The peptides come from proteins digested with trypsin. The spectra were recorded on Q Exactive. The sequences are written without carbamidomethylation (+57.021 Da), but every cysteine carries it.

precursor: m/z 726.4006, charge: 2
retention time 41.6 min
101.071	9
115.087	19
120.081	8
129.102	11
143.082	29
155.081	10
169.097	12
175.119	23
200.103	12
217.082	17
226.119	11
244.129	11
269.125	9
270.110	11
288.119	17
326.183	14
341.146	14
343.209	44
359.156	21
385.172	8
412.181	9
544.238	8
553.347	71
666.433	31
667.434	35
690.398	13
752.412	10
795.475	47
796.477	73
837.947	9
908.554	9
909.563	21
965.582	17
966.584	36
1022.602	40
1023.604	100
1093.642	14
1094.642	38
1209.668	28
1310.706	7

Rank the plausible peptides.
AATDAGGIELPLPAR
Reliability: 99%
Alternatives: none

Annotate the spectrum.
115.087 -> a(2)+ | 143.082 -> b(2)+ | 169.097 -> internal PA | 175.119 -> y(1)+ | 217.082 -> internal TD | 226.119 -> b(3)-H2O+ | 244.129 -> b(3)+ | 270.110 -> internal ATD-H2O | 288.119 -> internal ATD | 326.183 -> y(3)-NH3+ | 341.146 -> b(4)-H2O+ | 343.209 -> y(3)+ | 359.156 -> b(4)+ | 412.181 -> b(5)-H2O+ | 544.238 -> b(7)+ | 553.347 -> y(5)+ | 666.433 -> y(6)+ | 795.475 -> y(7)+ | 908.554 -> y(8)+ | 965.582 -> y(9)+ | 1022.602 -> y(10)+ | 1093.642 -> y(11)+

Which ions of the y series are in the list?
y1, y3, y5, y6, y7, y8, y9, y10 and y11.